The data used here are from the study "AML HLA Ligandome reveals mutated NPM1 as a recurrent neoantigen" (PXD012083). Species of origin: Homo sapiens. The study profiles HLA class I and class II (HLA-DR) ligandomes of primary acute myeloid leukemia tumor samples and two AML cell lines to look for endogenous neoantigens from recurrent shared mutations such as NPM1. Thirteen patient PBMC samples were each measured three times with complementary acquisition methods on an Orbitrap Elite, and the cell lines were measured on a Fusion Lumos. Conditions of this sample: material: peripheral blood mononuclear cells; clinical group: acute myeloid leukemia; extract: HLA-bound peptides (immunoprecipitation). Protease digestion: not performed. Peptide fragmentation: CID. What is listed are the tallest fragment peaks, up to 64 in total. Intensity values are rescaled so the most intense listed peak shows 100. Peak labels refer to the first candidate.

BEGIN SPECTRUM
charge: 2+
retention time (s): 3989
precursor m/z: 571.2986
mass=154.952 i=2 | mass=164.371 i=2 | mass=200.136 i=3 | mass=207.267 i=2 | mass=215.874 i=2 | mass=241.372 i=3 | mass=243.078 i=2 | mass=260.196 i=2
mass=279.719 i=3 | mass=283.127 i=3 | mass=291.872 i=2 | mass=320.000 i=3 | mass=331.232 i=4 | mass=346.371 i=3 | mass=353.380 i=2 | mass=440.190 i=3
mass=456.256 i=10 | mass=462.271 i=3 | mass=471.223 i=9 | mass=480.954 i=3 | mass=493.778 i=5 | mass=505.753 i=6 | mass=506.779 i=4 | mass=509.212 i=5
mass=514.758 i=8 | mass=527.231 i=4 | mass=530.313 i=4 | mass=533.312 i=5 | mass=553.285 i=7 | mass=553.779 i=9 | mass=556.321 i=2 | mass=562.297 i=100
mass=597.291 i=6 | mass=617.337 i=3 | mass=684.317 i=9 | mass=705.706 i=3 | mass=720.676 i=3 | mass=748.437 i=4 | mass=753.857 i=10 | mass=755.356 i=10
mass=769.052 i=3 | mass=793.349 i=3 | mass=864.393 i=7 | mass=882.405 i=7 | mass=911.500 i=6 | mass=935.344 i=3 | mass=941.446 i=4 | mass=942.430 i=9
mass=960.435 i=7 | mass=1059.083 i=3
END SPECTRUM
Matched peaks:
562.297: parent-H2O²⁺
456.256: y8²⁺
882.405: b8
864.393: b8-H2O
911.500: y8
505.753: b9²⁺
533.312: y5
748.437: y7
506.779: y9²⁺
331.232: y3
793.349: b7-H2O
462.271: y4
260.196: y2
Candidate: ETYSKAMAKL, probability 0.99
Modified residues: none; Chemical formula: C50H84N12O16S; Calculated mass: 1140.5849 Da; Share of listed intensity explained: 50%; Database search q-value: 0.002; Protein match: F-BAR domain only protein 1 (FCHO1, O14526)